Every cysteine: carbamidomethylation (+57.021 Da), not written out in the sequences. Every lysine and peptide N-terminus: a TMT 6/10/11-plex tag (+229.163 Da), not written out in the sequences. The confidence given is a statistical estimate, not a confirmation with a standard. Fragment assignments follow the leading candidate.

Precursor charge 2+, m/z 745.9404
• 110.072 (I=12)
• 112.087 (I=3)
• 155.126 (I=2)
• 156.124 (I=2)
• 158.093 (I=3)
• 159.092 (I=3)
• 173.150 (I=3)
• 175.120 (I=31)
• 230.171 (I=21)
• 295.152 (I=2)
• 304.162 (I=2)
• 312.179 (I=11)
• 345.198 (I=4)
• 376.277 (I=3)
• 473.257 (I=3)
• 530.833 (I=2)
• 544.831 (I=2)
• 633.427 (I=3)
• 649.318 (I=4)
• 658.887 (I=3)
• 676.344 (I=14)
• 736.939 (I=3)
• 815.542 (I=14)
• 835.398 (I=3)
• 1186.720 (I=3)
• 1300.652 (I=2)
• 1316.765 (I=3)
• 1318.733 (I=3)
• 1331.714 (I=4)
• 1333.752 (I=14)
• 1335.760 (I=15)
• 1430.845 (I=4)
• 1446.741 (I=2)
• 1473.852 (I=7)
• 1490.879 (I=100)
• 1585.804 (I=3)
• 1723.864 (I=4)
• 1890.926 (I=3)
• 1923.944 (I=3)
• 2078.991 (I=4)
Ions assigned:
175.120  y1
304.162  y2
676.344  y5
815.542  b3
544.831  b5^2
1316.765  b7
658.887  b7^2
158.093  y1-NH3
736.939  precursor-H2O^2
1490.879  precursor
112.087  imm. R-NH3
159.092  imm. W
230.171  tag ion
Likeliest peptide: LKDSWVER (almost certain)
Mods: only the fixed ones; Chemical formula: C62[13C]8H113N15[15N]2O18; Calculated monoisotopic mass: 1489.8659 Da; Mass error: +0.3 ppm; Intensity explained: 62%; Backbone bonds with an ion: 4 of 7; Protein match: Lanosterol 14-alpha demethylase (CYP51A1, Q16850); Precursor neutral mass: 1489.866 Da; Stretches of unproven order: L1-D3, S4-W5

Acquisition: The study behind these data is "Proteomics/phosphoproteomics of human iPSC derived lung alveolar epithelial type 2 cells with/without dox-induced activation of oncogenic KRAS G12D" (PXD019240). Organism: Homo sapiens. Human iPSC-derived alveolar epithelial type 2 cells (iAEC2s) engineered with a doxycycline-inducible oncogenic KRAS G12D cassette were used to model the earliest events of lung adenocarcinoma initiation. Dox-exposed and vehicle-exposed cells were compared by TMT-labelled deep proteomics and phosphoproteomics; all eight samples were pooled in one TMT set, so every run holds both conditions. Experimental condition: strain: iPSC line with NKX2-1 GFP and SFTPC tdTomato reporters; material: iPSC-derived alveolar epithelial type 2 cells; genotype: doxycycline-inducible KRAS G12D in AAVS1; extract: whole proteome; tmt mix: doxycycline vs vehicle. Proteins were cut into peptides with trypsin. Mass spectrometer used: Q Exactive HF-X. Peaks come from MaxQuant's processed lists, in which most multiply charged fragments are given as 1+.